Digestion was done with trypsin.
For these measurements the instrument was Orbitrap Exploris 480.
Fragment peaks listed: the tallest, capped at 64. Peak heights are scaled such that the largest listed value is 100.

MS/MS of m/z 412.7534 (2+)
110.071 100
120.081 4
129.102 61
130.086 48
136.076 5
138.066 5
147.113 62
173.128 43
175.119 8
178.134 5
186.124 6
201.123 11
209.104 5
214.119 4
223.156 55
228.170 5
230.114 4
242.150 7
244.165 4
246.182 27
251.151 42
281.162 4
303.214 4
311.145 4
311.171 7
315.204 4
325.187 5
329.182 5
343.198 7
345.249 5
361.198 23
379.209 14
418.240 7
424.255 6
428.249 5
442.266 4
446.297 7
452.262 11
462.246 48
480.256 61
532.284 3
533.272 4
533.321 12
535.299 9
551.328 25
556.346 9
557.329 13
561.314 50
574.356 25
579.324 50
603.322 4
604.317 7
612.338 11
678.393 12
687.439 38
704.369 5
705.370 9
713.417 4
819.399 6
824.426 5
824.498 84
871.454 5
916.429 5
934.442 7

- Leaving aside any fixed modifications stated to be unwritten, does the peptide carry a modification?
  None to report.

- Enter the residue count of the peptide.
  Residue count: 7.

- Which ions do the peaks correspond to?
  147.11 = y1 +K | 246.18 = y2 +V | 345.25 = y3 +V | 446.30 = y4 +T | 574.36 = y5 +Q | 687.44 = y6 +I | 251.15 = b2 +HI | 379.21 = b3 +Q | 480.26 = b4 +T | 579.32 = b5 +V | 678.39 = b6 +V | 129.10 = y1-H2O | 130.09 = y1-NH3 | 228.17 = y2-H2O | 556.35 = y5-H2O | 557.33 = y5-NH3 | 361.20 = b3-H2O | 462.25 = b4-H2O | 561.31 = b5-H2O | 281.16 = b5-H2O^2 | 223.16 = a2 | 452.26 = a4 | 551.33 = a5 | 824.50 = parent | 173.13 = internal TV-CO | 201.12 = internal TV | 230.11 = internal QT | 242.15 = internal IQ | 311.17 = internal QTV-H2O | 325.19 = internal IQT-H2O | 329.18 = internal QTV | 343.20 = internal IQT | 428.25 = internal QTVV | 442.27 = internal IQTV | 110.07 = immonium H

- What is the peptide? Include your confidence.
  HIQTVVK, 0.99

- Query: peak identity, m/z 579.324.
  m/z 579.324 is labelled b5, which refers to the first 5 residues (HIQTV), charge 1+.

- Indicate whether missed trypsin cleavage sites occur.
  Zero.

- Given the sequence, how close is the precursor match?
  The calculated value is m/z 412.7531, and the resulting error is +0.8 ppm.

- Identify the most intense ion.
  m/z 110.071 is identified as immonium H, representing the immonium ion of histidine.